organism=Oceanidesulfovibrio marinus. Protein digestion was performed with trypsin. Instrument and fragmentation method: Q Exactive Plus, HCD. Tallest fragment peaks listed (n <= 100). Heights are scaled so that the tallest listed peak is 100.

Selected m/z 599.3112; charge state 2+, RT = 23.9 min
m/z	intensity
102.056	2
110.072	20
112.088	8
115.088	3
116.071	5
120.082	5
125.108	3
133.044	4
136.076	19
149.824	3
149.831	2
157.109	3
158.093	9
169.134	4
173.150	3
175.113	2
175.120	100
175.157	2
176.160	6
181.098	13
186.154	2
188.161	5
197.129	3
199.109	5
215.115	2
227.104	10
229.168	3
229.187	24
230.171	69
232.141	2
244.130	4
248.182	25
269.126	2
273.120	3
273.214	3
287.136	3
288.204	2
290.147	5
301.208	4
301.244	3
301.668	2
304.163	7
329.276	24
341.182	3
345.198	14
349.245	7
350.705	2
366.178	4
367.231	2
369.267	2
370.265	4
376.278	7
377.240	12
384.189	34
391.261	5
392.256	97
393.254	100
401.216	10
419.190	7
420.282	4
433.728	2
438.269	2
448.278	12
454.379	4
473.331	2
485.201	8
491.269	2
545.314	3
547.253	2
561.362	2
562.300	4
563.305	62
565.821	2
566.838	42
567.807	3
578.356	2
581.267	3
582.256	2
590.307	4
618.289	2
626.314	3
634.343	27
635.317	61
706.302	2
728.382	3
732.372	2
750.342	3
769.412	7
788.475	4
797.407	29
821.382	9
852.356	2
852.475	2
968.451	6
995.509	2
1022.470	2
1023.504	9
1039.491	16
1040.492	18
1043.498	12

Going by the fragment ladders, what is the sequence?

Precursor record: m/z 599.3112 | charge 2+ | neutral mass 1196.608 Da.

Start at 19.018 (water plus a proton) and follow the y series from the C-terminus:
y1 175.120: +156.102 = R
y2 304.163: +129.043 = E
y3 401.216: +97.053 = P
y5 635.317: +234.101 = perhaps A + Y, or F + S, or H + P (order unknown)
y6 750.342: +115.025 = D
y7 821.382: +71.040 = A
Interval from the last y ion to the full peptide (MH+): 376.23 = F with the terminal +229.16

Stepping through the b ions from the N-terminus, beginning from a proton (1.007):
b1 377.240: +376.233 = F with the terminal +229.16
b2 448.278: +71.038 = A
b3 563.305: +115.027 = D
b4 634.343: +71.038 = A
b5 797.407: +163.064 = Y
b7 1023.504: +226.097 = perhaps E + P (order unknown)
Spacing between the final b ion and MH+ minus water: 156.10 = R

The peptide assignment is (tmt)-FADAYPER, for which the calculated mass is 1196.603 Da.

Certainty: 99%
Ions assigned: 102.056 = E immonium | 112.088 = R-NH3 immonium | 120.082 = F immonium | 136.076 = Y immonium | 157.109 = y(1)-H2O | 158.093 = y(1)-NH3 | 175.120 = y(1) | 230.171 = whole tag | 287.136 = y(2)-NH3 | 304.163 = y(2) | 349.245 = a(1) | 377.240 = b(1) | 384.189 = y(3)-NH3 | 401.216 = y(3) | 420.282 = a(2) | 448.278 = b(2) | 547.253 = y(4)-NH3 | 563.305 = b(3) | 590.307 = p-H2O²⁺ | 618.289 = y(5)-NH3 | 634.343 = b(4) | 635.317 = y(5) | 750.342 = y(6) | 769.412 = a(5) | 797.407 = b(5) | 821.382 = y(7) | 995.509 = a(7) | 1023.504 = b(7)